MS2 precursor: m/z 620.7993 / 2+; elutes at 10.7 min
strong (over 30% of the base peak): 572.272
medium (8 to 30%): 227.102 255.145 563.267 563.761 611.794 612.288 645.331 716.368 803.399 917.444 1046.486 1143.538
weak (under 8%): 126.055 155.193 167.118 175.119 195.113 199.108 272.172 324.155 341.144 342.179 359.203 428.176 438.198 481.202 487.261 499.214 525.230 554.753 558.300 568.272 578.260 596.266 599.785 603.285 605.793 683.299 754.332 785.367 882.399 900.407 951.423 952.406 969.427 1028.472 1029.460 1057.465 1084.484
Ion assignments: 175.119 -> y1 +R; 272.172 -> y2 +P; 359.203 -> y3 +S; 487.261 -> y4 +Q; 558.300 -> y5 +A; 645.331 -> y6 +S; 716.368 -> y7 +A; 803.399 -> y8 +S; 917.444 -> y9 +N; 1046.486 -> y10 +E; 1143.538 -> y11 +P; 572.272 -> y11++; 195.113 -> b2 +PP; 324.155 -> b3 +E; 438.198 -> b4 +N; 525.230 -> b5 +S; 596.266 -> b6 +A; 683.299 -> b7 +S; 754.332 -> b8 +A; 882.399 -> b9 +Q; 969.427 -> b10 +S; 255.145 -> y2-NH3; 342.179 -> y3-NH3; 1028.472 -> y10-H2O; 1029.460 -> y10-NH3; 563.267 -> y11-H2O++; 563.761 -> y11-NH3++; 578.260 -> b6-H2O; 951.423 -> b10-H2O; 952.406 -> b10-NH3; 167.118 -> a2; 568.272 -> a6; 611.794 -> parent-H2O++; 612.288 -> parent-NH3++; 199.108 -> PE-CO internal; 227.102 -> PE internal; 341.144 -> PEN internal; 428.176 -> PENS internal; 499.214 -> PENSA internal
ID: PPENSASAQSPR
Estimated confidence: 0.99
Modified residues: none | Molecular formula: C50H81N17O20 | Calculated mass: 1239.5844 Da | Precursor mass error: -0.3 ppm | Matched intensity: 94% | Precursor neutral mass: 1239.584 Da | Order not fixed by the main ion series: none

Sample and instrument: Synthetic tryptic peptide pools, 1 h LC gradient, Orbitrap Fusion Lumos, DDA with HCD, ion trap CID, ETD fragmentation methods. Note that fragmentation was by HCD. Sample: chemically synthesised peptides.